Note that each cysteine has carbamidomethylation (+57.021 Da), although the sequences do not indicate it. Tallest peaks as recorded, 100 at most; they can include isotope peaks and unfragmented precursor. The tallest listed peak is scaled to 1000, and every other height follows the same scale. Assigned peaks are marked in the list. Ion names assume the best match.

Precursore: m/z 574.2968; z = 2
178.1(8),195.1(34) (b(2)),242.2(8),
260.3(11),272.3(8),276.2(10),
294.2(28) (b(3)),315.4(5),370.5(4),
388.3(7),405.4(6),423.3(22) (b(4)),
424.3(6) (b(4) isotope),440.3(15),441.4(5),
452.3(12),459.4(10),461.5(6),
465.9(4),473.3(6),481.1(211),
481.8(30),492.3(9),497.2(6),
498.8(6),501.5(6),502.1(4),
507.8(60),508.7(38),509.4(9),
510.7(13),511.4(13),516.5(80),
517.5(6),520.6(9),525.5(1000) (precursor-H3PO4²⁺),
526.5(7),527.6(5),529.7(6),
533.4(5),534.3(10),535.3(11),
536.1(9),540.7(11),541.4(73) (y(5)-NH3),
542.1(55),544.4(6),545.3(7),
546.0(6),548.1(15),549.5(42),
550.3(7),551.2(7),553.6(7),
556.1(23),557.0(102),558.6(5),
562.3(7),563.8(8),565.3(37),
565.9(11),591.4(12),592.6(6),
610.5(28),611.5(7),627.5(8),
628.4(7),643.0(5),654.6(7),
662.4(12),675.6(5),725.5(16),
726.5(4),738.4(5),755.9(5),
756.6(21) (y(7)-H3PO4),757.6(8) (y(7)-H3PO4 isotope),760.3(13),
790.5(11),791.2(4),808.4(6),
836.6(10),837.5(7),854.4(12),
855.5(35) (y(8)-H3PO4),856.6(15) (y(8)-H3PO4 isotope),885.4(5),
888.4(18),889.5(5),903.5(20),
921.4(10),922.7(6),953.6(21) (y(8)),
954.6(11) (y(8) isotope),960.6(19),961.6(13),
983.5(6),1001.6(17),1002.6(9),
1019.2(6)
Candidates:
1. GHVES[+79.9663]VAKLK (prob. 0.99)
Mods: phosphorylation on S5; Elemental formula: C47H83N14O17P; Calculated monoisotopic mass: 1146.5798 Da; Precursor mass error: -0.7 ppm; Explained intensity: 48%; Measured neutral mass: 1146.579 Da

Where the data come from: The sample analysed here came from Arabidopsis thaliana. Conditions of this sample: material: guard cell protoplasts; extract: phosphopeptide enrichment (HAMMOC titania). Proteins were cut into peptides with trypsin. Data acquired on LTQ Orbitrap. The fragment scans are low resolution (about ±0.5 m/z).